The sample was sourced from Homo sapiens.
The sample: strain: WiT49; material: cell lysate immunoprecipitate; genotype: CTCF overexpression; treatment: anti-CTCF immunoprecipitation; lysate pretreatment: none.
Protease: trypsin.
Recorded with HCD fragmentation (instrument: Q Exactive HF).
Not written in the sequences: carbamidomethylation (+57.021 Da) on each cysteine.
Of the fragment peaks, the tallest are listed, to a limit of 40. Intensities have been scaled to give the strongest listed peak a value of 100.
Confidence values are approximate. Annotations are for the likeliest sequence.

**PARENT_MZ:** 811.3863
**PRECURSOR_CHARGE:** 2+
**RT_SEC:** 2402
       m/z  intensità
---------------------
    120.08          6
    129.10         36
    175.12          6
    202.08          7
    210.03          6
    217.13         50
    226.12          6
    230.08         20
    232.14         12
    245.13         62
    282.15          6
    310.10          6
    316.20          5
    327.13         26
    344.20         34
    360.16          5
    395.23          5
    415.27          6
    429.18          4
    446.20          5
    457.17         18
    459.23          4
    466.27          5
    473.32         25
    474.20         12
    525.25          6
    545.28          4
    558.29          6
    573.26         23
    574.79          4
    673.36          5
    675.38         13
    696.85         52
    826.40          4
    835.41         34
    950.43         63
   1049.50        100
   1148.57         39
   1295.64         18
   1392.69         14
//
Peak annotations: 120.08 -> Imm-F, 175.12 -> y1, 202.08 -> a2, 217.13 -> internal PF-CO, 230.08 -> b2, 232.14 -> y2, 245.13 -> internal PF, 310.10 -> b3-NH3, 327.13 -> b3, 344.20 -> internal PFV, 360.16 -> internal DPF, 446.20 -> a4, 457.17 -> b4-NH3, 473.32 -> y4, 474.20 -> b4, 525.25 -> y9^2+, 558.29 -> internal PFVVD, 573.26 -> b5, 574.79 -> y10^2+, 675.38 -> y6, 696.85 -> y12^2+, 835.41 -> y7, 950.43 -> y8, 1049.50 -> y9, 1148.57 -> y10, 1295.64 -> y11, 1392.69 -> y12
Possible identities:
  NDPFVVDCSDKLGR [0.99]
Modified residues: only the fixed ones; Theoretical neutral mass: 1620.7566 Da; Mass error: +0.9 ppm; Matched intensity: 87%; Backbone bonds with an ion: 10 of 13; Source protein: AT-rich interactive domain-containing protein 1A (ARID1A, O14497); Residues whose order the peaks leave open: N1-D2, S9-D10, K11-L12